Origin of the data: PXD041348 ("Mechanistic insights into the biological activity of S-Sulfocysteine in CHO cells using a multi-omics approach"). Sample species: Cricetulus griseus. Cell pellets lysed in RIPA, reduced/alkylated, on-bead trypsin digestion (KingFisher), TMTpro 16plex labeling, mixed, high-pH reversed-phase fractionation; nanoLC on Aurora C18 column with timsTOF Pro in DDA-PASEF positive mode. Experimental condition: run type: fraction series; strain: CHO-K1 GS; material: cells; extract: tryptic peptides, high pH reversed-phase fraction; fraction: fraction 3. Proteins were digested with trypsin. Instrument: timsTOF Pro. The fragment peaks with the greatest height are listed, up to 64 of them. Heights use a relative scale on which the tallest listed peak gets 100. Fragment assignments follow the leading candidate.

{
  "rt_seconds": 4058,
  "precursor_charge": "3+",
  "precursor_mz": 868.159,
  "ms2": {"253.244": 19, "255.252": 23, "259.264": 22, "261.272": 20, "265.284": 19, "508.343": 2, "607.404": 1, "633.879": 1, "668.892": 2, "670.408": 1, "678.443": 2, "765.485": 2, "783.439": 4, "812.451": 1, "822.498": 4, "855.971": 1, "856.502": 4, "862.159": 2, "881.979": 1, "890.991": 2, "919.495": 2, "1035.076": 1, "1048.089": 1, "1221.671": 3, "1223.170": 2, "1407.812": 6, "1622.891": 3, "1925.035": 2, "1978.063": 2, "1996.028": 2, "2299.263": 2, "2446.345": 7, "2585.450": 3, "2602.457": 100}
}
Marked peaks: 508.34 -> y2; 607.40 -> y3; 668.89 -> b8^2; 678.44 -> y4; 765.49 -> y5; 783.44 -> b11^2; 822.50 -> y6; 862.16 -> p-H2O^3; 881.98 -> b14-H2O^2; 890.99 -> b14^2; 919.50 -> b15^2; 1407.81 -> b9; 1622.89 -> b12; 1925.04 -> b16; 1978.06 -> b17-H2O; 1996.03 -> b17; 2602.46 -> p
Call: (tmtpro)-K(tmtpro)EGTGPSAASAGSAGSAVGK(tmtpro), 90%
Modified residues: a TMTpro tag on the N-terminus, a TMTpro tag on K1 and a TMTpro tag on K20
Molecular formula: C92[13C]21H191N25[15N]6O37
Explained intensity: 51%
Cleavages seen: 9 of 19
Source protein: Eukaryotic translation initiation factor 3 subunit H (Eif3h, A0A9J7GKU3)
Species: Cricetulus griseus
Precursor neutral mass: 2601.455 Da
Residues the ladder does not order: K1-A8, S10-A11, S13-A14, G19-K20